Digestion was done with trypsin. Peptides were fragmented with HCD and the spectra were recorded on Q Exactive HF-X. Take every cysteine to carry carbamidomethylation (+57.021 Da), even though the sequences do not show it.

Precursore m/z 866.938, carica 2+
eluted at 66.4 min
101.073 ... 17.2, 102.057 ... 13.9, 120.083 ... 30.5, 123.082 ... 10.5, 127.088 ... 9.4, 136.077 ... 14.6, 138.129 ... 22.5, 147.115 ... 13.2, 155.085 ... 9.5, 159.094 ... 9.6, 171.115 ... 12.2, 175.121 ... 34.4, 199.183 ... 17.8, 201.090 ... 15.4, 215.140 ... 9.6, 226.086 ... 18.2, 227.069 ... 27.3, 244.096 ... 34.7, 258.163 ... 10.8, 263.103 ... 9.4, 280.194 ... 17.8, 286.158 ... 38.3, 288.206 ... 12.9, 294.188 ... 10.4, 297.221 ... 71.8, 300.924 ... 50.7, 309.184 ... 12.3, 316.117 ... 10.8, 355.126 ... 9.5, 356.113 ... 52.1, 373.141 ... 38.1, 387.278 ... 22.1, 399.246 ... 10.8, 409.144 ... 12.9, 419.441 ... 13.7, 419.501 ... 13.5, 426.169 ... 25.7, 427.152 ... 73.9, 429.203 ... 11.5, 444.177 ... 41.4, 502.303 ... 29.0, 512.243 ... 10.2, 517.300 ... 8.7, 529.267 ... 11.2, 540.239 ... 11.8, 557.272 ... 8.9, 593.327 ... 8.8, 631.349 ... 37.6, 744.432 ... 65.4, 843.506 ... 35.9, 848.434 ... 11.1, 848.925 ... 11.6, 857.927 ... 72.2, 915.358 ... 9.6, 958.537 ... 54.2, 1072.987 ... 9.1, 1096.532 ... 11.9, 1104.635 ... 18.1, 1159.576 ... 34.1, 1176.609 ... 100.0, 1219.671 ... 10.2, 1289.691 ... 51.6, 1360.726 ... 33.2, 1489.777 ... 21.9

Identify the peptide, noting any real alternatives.
1. QDEAIW(diox)DVLEDVIR (prob. 90%)

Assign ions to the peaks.
175.12: y1+, 288.21: y2+, 387.28: y3+, 502.30: y4+, 631.35: y5+, 744.43: y6+, 843.51: y7+, 958.54: y8+, 1176.61: y9+, 1289.69: y10+, 1360.73: y11+, 1489.78: y12+, 244.10: b2+, 373.14: b3+, 444.18: b4+, 557.27: b5+, 1159.58: y9-NH3+, 226.09: b2-H2O+, 227.07: b2-NH3+, 355.13: b3-H2O+, 356.11: b3-NH3+, 426.17: b4-H2O+, 427.15: b4-NH3+, 540.24: b5-NH3+, 101.07: a1+, 529.27: a5+, 857.93: precursor-H2O++, 201.09: internal-EA, 316.12: internal-DEA, 429.20: internal-DEAI, 102.06: imm. E, 159.09: imm. W

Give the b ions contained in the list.
b2, b3, b4 and b5.

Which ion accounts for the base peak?
The ion at m/z 1176.609 is y9+, corresponding to the last 9 residues (WDVLEDVIR), charge 1+.

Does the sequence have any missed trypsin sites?
No site was missed.

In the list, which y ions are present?
y1, y2, y3, y4, y5, y6, y7, y8, y9, y10, y11 and y12.